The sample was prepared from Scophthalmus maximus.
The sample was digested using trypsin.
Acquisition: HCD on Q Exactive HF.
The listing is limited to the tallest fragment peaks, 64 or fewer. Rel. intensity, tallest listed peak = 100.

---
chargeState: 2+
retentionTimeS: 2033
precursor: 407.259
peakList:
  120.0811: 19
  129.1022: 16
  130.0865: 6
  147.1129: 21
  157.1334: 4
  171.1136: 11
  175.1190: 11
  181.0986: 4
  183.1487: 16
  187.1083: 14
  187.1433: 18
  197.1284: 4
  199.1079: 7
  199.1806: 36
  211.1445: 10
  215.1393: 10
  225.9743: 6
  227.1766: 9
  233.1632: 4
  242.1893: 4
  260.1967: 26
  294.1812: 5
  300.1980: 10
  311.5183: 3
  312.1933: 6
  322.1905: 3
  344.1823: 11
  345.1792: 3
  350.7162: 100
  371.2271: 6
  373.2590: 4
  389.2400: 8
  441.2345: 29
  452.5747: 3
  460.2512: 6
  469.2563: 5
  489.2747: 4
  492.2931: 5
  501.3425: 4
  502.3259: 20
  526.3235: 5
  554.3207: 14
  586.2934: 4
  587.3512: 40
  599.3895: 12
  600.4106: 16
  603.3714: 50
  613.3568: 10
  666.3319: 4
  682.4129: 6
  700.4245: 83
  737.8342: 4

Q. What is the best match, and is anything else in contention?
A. LPTIEIK (99%)

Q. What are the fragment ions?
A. 147.11 (y1+), 260.20 (y2+), 389.24 (y3+), 502.33 (y4+), 603.37 (y5+), 700.42 (y6+), 350.72 (y6++), 211.14 (b2+), 312.19 (b3+), 554.32 (b5+), 129.10 (y1-H2O+), 130.09 (y1-NH3+), 371.23 (y3-H2O+), 682.41 (y6-H2O+), 294.18 (b3-H2O+), 183.15 (a2+), 526.32 (a5+), 171.11 (int PT-CO), 181.10 (int PT-H2O), 187.14 (int TI-CO), 197.13 (int TI-H2O), 199.11 (int PT), 215.14 (int TI), 344.18 (int TIE), 441.23 (int PTIE)

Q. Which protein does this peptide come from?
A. non-specific serine/threonine protein kinase (SMAX5B_019376, A0A2U9B832), residues 12 to 18 (other genes whose proteins hold it: 2).

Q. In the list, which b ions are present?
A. b2, b3 and b5.